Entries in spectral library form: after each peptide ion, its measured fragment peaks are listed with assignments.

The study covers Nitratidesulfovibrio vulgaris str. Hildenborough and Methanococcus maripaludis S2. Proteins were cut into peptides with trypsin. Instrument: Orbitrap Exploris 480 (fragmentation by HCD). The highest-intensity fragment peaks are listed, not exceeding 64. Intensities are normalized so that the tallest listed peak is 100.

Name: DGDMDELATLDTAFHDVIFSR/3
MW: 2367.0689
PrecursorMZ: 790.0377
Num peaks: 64
104.054 15 M immonium
120.081 24 F immonium
129.103 27
136.077 10
155.082 24
173.057 10 b(2)
175.121 13 y(1)
183.114 13
185.166 10
226.157 11
228.136 25
245.131 11
254.150 22
262.120 19
274.189 100
288.084 47 b(3)
368.194 21
375.203 37
413.763 26
463.298 11
463.799 15
473.243 32
488.284 14
498.233 14
515.264 22
534.152 10 b(5)
596.813 10 y(10)^2
597.317 12 y(10)^2 isotope
628.347 22
654.323 12 y(11)^2
699.415 45
699.916 78
710.859 16 y(12)^2
713.757 35
714.088 68
736.404 16 y(6)
741.434 39
755.955 12
756.460 31
761.395 39 y(13)^2
796.909 49 y(14)^2
813.502 13
826.522 71
853.455 21 y(15)^2
873.465 19 y(7)
882.473 12
917.974 13 y(16)^2
925.580 14
933.537 12
943.555 11
975.490 23 y(17)^2
1020.527 19 y(8)
1021.555 11
1040.599 17
1041.628 20
1070.631 13
1091.579 12 y(9)
1124.628 14
1125.646 17
1192.618 13 y(10)
1214.671 11
1307.646 21 y(11)
1397.829 35
1398.826 70
Estimated probability: 99%

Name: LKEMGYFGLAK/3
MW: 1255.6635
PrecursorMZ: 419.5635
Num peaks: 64
102.055 2 E immonium
104.053 6 M immonium
120.081 100 F immonium
129.067 3
129.102 37 y(1)-18
130.086 10 y(1)-17
136.076 62 Y immonium
143.118 10 internal GL-28
147.113 23 y(1)
171.113 9 internal GL
193.097 7 internal GY-28
200.139 6 y(2)-18
205.097 5 internal FG
213.641 4
218.150 40 y(2)
221.093 2 internal GY
233.096 2
240.136 3
242.151 5 internal GLA
242.187 3 b(2)
243.080 2
268.165 11 y(5)^2
272.662 4
283.146 3
296.665 3
301.173 5
313.190 2
318.113 3 internal EMG
318.181 11 internal FGL
323.683 3
331.235 11 y(3)
339.172 3 y(9)^3
347.684 21
353.219 3 b(3)-18
361.227 2
371.228 4 b(3)
388.256 88 y(4)
398.710 4
417.183 2
421.218 3
435.173 3
446.209 3 internal KEMG
453.180 4
474.201 10
481.176 5 internal EMGY
489.272 7
535.232 2
535.324 64 y(5)
559.293 11 b(5)
572.297 9 y(10)^2
581.274 6
591.308 3
592.238 2
609.270 9
620.317 5
637.267 10
694.370 4
698.391 5 y(6)
704.340 3 b(6)-18
722.355 19 b(6)
755.408 9 y(7)
886.446 5 y(8)
926.448 2 b(8)
1015.504 4 y(9)
Estimated probability: 99%